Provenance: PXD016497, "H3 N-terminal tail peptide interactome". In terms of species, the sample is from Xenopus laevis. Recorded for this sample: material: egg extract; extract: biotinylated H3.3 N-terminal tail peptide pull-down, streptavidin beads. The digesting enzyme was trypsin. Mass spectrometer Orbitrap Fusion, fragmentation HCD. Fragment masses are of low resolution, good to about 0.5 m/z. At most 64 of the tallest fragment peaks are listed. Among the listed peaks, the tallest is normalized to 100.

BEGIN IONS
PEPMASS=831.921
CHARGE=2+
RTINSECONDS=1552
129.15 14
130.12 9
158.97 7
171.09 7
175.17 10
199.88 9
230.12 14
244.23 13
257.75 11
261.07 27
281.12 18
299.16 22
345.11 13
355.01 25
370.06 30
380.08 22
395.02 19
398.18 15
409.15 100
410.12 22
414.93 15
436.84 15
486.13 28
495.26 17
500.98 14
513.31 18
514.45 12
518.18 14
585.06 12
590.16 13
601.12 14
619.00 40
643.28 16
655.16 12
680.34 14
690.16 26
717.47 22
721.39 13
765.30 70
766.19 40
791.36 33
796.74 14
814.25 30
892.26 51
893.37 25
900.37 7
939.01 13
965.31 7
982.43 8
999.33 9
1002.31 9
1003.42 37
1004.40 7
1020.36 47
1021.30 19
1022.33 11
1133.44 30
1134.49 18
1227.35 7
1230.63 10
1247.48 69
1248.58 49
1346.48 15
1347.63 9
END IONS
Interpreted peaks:
m/z 230.12: b3
m/z 261.07: y3
m/z 299.16: b4-H2O
m/z 398.18: b5-H2O
m/z 518.18: y5
m/z 601.12: y6-H2O
m/z 619.00: y6
m/z 643.28: b7
m/z 690.16: y7
m/z 717.47: y14²⁺
m/z 791.36: y8
m/z 796.74: y16²⁺
m/z 892.26: y9
m/z 893.37: y9+i
m/z 1002.31: y10-H2O
m/z 1020.36: y10
m/z 1021.30: y10+i
m/z 1133.44: y11
m/z 1134.49: y11+i
m/z 1247.48: y12
m/z 1248.58: y12+i
m/z 1346.48: y13
m/z 1347.63: y13+i
Leading candidate: AGTSVNLQTTATQEGGK (very strong)
Elemental formula: C67H115N21O28; Calculated monoisotopic mass: 1661.8220 Da; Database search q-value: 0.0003; Organism: Xenopus laevis; Precursor neutral mass: 1661.827 Da; Residues whose order the peaks leave open: G2-T3, Q13-E14, G15-K17